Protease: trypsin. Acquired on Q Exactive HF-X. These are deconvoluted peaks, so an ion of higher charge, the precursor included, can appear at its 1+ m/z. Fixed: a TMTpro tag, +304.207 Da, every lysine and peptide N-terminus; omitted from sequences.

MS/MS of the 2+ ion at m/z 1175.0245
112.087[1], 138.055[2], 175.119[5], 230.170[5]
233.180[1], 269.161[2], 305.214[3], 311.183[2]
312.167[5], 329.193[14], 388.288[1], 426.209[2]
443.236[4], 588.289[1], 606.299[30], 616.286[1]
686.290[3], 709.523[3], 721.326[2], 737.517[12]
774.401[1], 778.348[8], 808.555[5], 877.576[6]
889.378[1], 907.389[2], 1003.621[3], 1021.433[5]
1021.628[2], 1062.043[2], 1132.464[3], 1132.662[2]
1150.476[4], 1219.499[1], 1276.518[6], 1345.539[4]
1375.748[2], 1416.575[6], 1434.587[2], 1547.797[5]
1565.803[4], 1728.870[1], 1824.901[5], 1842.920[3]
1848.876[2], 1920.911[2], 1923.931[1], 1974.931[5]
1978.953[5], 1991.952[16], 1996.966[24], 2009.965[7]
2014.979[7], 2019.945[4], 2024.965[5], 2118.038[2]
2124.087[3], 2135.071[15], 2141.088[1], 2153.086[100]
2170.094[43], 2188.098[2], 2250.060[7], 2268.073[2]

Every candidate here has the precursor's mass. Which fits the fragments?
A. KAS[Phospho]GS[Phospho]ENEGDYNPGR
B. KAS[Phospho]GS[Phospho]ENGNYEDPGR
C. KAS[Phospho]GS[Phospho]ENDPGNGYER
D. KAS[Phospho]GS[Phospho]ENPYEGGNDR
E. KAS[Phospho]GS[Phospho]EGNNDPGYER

Candidate A. Compare the matched b and y ions: 11 for A, 7 for B, 6 for C, 6 for D and 5 for E.

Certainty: 99%
Peaks accounted for: Imm-R-NH3 at 112.087, y1 at 175.119, tag ion at 305.214, y3-H2O at 311.183, y3-NH3 at 312.167, y3 at 329.193, y4-NH3 at 426.209, y4 at 443.236, y5 at 606.299, a1 at 709.523, y6 at 721.326, b1 at 737.517, y7 at 778.348, b2 at 808.555, b3-H3PO4 at 877.576, y8-H2O at 889.378, y8 at 907.389, y9 at 1021.433, y10-H2O at 1132.464, y10 at 1150.476, y11-H3PO4 at 1219.499, y12-H3PO4 at 1276.518, b13-H3PO4 at 2019.945